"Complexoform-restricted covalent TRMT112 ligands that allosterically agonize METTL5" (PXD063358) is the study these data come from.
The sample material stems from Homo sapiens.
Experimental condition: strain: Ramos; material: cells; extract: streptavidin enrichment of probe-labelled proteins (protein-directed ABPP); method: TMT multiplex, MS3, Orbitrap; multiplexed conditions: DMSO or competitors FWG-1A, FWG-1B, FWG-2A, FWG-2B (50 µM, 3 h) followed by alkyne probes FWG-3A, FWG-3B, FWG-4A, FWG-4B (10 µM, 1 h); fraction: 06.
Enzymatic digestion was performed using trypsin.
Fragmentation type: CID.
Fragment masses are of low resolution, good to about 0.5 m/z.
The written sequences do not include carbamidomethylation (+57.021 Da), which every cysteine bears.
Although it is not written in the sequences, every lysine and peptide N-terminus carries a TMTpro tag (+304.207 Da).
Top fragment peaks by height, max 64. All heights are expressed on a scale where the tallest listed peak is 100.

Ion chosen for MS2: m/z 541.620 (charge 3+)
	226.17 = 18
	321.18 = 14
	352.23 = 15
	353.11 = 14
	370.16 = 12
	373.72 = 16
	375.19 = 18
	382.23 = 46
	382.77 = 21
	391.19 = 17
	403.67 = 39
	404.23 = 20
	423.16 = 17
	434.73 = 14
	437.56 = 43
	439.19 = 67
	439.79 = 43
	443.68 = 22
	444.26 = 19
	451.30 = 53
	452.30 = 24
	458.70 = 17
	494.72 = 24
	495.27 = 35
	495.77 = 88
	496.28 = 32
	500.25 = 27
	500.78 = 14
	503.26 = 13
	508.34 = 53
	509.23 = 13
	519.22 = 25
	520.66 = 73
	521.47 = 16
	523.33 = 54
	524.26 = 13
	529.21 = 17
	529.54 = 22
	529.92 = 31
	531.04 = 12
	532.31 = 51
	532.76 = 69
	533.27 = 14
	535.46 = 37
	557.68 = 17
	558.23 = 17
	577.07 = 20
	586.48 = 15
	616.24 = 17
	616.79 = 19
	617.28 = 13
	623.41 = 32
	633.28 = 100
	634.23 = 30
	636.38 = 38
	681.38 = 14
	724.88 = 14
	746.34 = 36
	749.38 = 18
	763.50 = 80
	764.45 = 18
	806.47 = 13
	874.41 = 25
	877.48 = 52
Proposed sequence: AEMLGAINQESR
Estimated confidence: confident
PTMs: only the fixed ones
Molecular formula: C61[13C]7H116N18[15N]2O23S
Theoretical neutral mass: 1621.8418 Da
Explained intensity: 35%
Backbone bonds with an ion: 9 of 11
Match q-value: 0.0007
Organism: Homo sapiens
Fragment matches: {"y5": 633.28, "b7++": 495.77, "b6++": 439.19, "b6": 877.48, "y8++": 437.56, "b3": 636.38, "y6": 746.34, "y5 isotope": 634.23, "y8": 874.41, "y4": 519.22, "y9++": 494.72, "b9++": 616.79, "b4": 749.38, "y3": 391.19, "y5-NH3": 616.24, "y6++": 373.72, "b10++": 681.38, "b11++": 724.88, "b5": 806.47}